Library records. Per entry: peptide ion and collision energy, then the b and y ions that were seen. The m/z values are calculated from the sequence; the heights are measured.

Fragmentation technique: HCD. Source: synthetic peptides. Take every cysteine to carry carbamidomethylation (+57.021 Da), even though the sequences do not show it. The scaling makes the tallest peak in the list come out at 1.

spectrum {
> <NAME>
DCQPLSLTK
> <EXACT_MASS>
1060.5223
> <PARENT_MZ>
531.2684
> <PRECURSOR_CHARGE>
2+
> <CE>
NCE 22
mz                    relative abundance    Ion
=================================================================
147.113               0.04                  y1
248.160               0.06                  y2
276.065               0.46                  b2
329.710               0.01                  y6^2
361.245               0.04                  y3
393.740               0.02                  y7^2
404.123               0.27                  b3
448.277               0.10                  y4
473.755               0.06                  y8^2
501.176               0.02                  b4
561.361               0.02                  y5
614.260               0.03                  b5
658.413               1.00                  y6
701.292               0.01                  b6
786.472               0.35                  y7
814.376               0.01                  b7
915.424               0.02                  b8
}

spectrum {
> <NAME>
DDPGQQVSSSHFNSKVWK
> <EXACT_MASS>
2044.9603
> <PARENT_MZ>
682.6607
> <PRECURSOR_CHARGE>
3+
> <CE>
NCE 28
mz                    relative abundance    Ion
=================================================================
147.113               0.06                  y1
231.061               0.28                  b2
328.114               0.02                  b3
333.192               0.18                  y2
385.135               0.05                  b4
432.261               0.05                  y3
513.194               0.05                  b5
523.283               0.04                  y8^2
560.355               0.01                  y4
566.799               0.04                  y9^2
610.315               0.07                  y10^2
641.253               0.04                  b6
647.388               0.02                  y5
653.831               0.39                  y11^2
703.365               0.42                  y12^2
740.321               0.02                  b7
761.430               0.10                  y6
767.394               0.47                  y13^2
831.423               0.18                  y14^2
859.934               0.64                  y15^2
908.460               1.00                  y16^2
1219.622              0.02                  y10
1306.654              0.05                  y11
}

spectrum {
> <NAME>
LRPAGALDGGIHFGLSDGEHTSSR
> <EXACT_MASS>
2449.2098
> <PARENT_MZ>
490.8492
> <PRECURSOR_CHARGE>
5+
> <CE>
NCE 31
mz                    relative abundance    Ion
=================================================================
175.119               0.07                  y1
248.156               0.02                  b5^2
262.151               0.02                  y2
270.192               0.07                  b2
283.674               0.07                  b6^2
294.148               0.22                  y5^2
340.216               0.02                  b7^2
349.183               0.09                  y3
387.180               0.22                  y7^2
397.730               0.02                  b8^2
438.282               0.04                  b4
444.694               0.04                  y8^2
450.231               0.25                  y4
477.220               0.27                  y13^3
488.210               0.11                  y9^2
495.304               0.35                  b5
514.915               0.01                  y14^3
533.922               0.05                  y15^3
544.752               0.05                  y10^2
552.929               0.28                  y16^3
566.341               1.00                  b6
573.263               0.17                  y11^2
587.290               0.16                  y5
591.271               0.52                  y17^3
628.966               0.05                  y18^3
646.797               0.17                  y12^2
679.425               0.05                  b7
701.352               0.01                  b21^3
715.326               0.13                  y13^2
716.332               0.06                  y6
738.410               0.01                  b15^2
773.354               0.06                  y7
828.890               0.02                  y16^2
839.439               0.01                  b17^2
886.403               0.03                  y17^2
888.381               0.03                  y8
975.413               0.06                  y9
1145.518              0.04                  y11
1292.587              0.02                  y12
}

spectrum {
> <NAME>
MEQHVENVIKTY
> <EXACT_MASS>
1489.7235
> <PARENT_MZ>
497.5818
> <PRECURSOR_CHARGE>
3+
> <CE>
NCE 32
mz                    relative abundance    Ion
=================================================================
182.081               0.60                  y1
261.090               0.26                  b2
262.658               0.03                  y4^2
263.608               0.06                  b4^2
283.129               0.87                  y2
312.192               0.02                  y5^2
313.142               0.05                  b5^2
377.663               0.10                  b6^2
389.149               0.09                  b3
411.224               1.00                  y3
434.685               0.15                  b7^2
484.219               0.02                  b8^2
524.308               0.46                  y4
526.208               0.53                  b4
551.798               0.17                  y9^2
615.828               0.03                  y10^2
623.376               0.09                  y5
625.276               0.27                  b5
680.349               0.17                  y11^2
737.419               0.08                  y6
754.319               0.22                  b6
866.462               0.12                  y7
868.362               0.32                  b7
965.530               0.07                  y8
967.430               0.16                  b8
1080.514              0.03                  b9
1102.589              0.05                  y9
}

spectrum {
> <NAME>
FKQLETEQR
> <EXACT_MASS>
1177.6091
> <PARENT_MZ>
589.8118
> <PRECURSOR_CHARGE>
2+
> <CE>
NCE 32
mz                    relative abundance    Ion
=================================================================
175.119               0.06                  y1
276.171               0.36                  b2
303.178               0.18                  y2
388.201               0.01                  y6^2
404.229               0.24                  b3
432.220               0.04                  y3
452.230               0.01                  y7^2
516.278               0.29                  y8^2
517.313               0.04                  b4
533.268               0.22                  y4
646.356               0.02                  b5
662.310               0.32                  y5
747.404               0.01                  b6
775.394               0.60                  y6
876.446               0.01                  b7
903.453               1.00                  y7
1004.505              0.01                  b8
1031.548              0.02                  y8
}

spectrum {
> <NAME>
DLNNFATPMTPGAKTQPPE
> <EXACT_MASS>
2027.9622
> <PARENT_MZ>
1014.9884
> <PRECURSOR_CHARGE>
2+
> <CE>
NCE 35
mz                    relative abundance    Ion
=================================================================
148.060               0.01                  y1
229.118               0.06                  b2
245.113               0.48                  y2
342.166               1.00                  y3
343.161               0.20                  b3
457.204               0.09                  b4
470.225               0.02                  y4
604.273               0.16                  b5
675.310               0.03                  b6
699.367               0.04                  y6
776.357               0.05                  b7
827.426               0.01                  y8
924.479               0.15                  y9
1025.526              0.03                  y10
1253.620              0.11                  y12
1354.667              0.02                  y13
1425.704              0.01                  y14
}

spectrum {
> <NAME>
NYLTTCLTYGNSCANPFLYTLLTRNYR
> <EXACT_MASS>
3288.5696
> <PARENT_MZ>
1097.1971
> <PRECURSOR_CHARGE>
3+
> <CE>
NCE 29
mz                    relative abundance    Ion
=================================================================
175.119               0.09                  y1
278.114               0.43                  b2
391.198               0.54                  b3
492.245               0.15                  b4
518.799               0.05                  y8^2
600.330               0.11                  y9^2
730.406               0.04                  y11^2
778.933               0.16                  y12^2
835.954               0.05                  y13^2
866.408               0.05                  b7
871.473               0.06                  y14^2
951.488               0.11                  y15^2
967.455               0.05                  b8
995.004               0.21                  y16^2
1052.026              0.17                  y17^2
1080.536              1.00                  y18^2
1162.068              0.69                  y19^2
1212.592              0.93                  y20^2
1269.134              0.39                  y21^2
1349.149              0.36                  y22^2
1399.673              0.64                  y23^2
1450.197              0.66                  y24^2
1506.739              0.22                  y25^2
}